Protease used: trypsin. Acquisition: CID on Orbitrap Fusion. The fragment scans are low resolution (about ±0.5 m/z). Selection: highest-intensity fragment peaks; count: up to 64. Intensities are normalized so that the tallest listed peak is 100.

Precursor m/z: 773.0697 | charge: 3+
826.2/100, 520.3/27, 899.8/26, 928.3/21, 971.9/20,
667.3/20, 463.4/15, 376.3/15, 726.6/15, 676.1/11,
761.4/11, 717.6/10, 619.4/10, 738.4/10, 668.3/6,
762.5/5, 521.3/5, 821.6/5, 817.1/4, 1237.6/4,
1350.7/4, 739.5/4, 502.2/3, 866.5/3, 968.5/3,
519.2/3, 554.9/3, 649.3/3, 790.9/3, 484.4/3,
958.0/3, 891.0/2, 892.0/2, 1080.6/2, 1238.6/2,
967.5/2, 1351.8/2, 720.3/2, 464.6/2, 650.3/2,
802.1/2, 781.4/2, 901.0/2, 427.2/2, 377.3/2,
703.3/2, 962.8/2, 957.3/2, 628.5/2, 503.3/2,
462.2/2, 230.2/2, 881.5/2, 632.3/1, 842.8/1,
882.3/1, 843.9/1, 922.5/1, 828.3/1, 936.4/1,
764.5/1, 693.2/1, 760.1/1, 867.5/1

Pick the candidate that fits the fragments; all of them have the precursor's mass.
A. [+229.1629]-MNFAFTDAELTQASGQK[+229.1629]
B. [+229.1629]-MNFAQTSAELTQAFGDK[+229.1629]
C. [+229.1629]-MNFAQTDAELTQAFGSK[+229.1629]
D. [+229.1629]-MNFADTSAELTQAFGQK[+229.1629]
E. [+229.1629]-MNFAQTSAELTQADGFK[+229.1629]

C

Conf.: almost certain
Peak annotations: 376.3 (y1); 377.3 (y1 M+1); 463.4 (y2); 484.4 (y7²⁺); 502.2 (y3-H2O); 503.3 (y3-H2O M+1); 520.3 (y3); 521.3 (y3 M+1); 554.9 (b8²⁺); 619.4 (b9²⁺); 649.3 (y4-H2O); 667.3 (y4); 668.3 (y4 M+1); 676.1 (b10²⁺); 717.6 (b11-H2O²⁺); 720.3 (y5-H2O); 726.6 (b11²⁺); 738.4 (y5); 739.5 (y5 M+1); 817.1 (b13-H2O²⁺); 821.6 (b5); 826.2 (b13²⁺); 866.5 (y6); 867.5 (y6 M+1); 899.8 (b14²⁺); 928.3 (b15²⁺); 967.5 (y7); 971.9 (b16²⁺); 1080.6 (y8); 1237.6 (b9); 1238.6 (b9 M+1); 1350.7 (b10); 1351.8 (b10 M+1)